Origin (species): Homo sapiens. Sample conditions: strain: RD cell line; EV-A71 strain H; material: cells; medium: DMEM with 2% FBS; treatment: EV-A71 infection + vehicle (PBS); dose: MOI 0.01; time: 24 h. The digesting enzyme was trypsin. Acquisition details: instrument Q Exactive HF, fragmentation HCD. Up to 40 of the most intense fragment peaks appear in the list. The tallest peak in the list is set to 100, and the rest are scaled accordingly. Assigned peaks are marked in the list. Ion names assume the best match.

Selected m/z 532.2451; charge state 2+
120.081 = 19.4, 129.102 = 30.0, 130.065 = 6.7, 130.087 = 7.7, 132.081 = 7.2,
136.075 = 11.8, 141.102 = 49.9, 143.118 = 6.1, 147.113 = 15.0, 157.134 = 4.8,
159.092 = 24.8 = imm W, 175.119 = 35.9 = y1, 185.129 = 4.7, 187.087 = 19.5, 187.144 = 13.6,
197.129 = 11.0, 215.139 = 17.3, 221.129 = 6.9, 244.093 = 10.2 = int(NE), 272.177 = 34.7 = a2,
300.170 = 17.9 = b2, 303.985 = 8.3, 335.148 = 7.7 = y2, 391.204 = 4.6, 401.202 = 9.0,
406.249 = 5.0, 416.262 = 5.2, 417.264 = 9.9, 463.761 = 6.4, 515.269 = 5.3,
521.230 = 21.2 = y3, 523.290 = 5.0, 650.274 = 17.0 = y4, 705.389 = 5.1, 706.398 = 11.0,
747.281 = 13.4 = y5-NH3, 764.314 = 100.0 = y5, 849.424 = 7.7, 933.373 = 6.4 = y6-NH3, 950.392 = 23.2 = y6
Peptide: LWNEWC[+57.0215]R [0.99]
Monoisotopic mass: 1062.4705 Da | Mass error: +4.8 ppm | Share of listed intensity explained: 50% | Bond coverage: 6 of 6 | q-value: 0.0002 | Protein match: Proteasome assembly chaperone 1 (PSMG1, O95456) | Measured neutral mass: 1062.476 Da | Order not shown by the fragments: none